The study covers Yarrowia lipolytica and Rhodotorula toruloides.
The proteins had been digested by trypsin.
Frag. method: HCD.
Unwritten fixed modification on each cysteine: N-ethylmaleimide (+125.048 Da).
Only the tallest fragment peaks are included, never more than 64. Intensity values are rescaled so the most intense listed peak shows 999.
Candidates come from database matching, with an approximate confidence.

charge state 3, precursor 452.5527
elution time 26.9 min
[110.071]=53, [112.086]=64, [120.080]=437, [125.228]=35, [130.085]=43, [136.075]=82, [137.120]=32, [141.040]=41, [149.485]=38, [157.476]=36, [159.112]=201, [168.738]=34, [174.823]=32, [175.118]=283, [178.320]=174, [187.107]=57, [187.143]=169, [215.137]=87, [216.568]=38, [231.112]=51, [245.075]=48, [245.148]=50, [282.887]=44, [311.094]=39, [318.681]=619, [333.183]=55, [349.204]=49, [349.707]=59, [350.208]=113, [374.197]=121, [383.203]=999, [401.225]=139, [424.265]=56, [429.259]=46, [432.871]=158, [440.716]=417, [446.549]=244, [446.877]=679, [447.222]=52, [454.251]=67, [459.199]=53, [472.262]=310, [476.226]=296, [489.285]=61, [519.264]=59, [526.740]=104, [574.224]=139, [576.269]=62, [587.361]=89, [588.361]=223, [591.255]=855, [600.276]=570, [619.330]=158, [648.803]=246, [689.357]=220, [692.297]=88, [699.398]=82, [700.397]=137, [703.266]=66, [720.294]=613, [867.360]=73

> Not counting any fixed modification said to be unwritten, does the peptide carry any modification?
No reportable modification.

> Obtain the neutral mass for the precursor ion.
The m/z less the proton mass (1.00728), all multiplied by 3, is 1354.636 Da.

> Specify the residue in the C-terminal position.
Arginine (R).

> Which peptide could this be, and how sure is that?
RFGDDEFASRR [99%]

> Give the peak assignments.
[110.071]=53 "unassigned", [112.086]=64 "imm. R-NH3", [120.080]=437 "imm. F", [125.228]=35 "unassigned", [130.085]=43 "unassigned", [136.075]=82 "unassigned", [137.120]=32 "unassigned", [141.040]=41 "unassigned", [149.485]=38 "unassigned", [157.476]=36 "unassigned", [159.112]=201 "unassigned", [168.738]=34 "unassigned", [174.823]=32 "unassigned", [175.118]=283 "y1", [178.320]=174 "unassigned", [187.107]=57 "unassigned", [187.143]=169 "unassigned", [215.137]=87 "unassigned", [216.568]=38 "unassigned", [231.112]=51 "unassigned", [245.075]=48 "DE internal", [245.148]=50 "y4^2+", [282.887]=44 "unassigned", [311.094]=39 "unassigned", [318.681]=619 "y5^2+", [333.183]=55 "unassigned", [349.204]=49 "unassigned", [349.707]=59 "unassigned", [350.208]=113 "unassigned", [374.197]=121 "y6-H2O^2+", [383.203]=999 "y6^2+", [401.225]=139 "y3-NH3", [424.265]=56 "unassigned", [429.259]=46 "unassigned", [432.871]=158 "unassigned", [440.716]=417 "y7^2+", [446.549]=244 "prec-H2O^3+", [446.877]=679 "prec-NH3^3+", [447.222]=52 "unassigned", [454.251]=67 "unassigned", [459.199]=53 "b4-NH3", [472.262]=310 "y4-NH3", [476.226]=296 "b4", [489.285]=61 "y4", [519.264]=59 "unassigned", [526.740]=104 "y9^2+", [574.224]=139 "b5-NH3", [576.269]=62 "unassigned", [587.361]=89 "unassigned", [588.361]=223 "unassigned", [591.255]=855 "b5", [600.276]=570 "y10^2+", [619.330]=158 "y5-NH3", [648.803]=246 "unassigned", [689.357]=220 "unassigned", [692.297]=88 "a6", [699.398]=82 "unassigned", [700.397]=137 "unassigned", [703.266]=66 "b6-NH3", [720.294]=613 "b6", [867.360]=73 "b7"

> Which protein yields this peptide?
RRM domain-containing protein (AAT19DRAFT_9652, A0A2T0A2U8, Rhodotorula toruloides), residues 97 to 107.

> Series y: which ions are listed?
y1, y4, y5, y6, y7, y9 and y10.

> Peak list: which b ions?
b4, b5, b6 and b7.

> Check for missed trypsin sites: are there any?
The peptide has 2, after R1 and R10.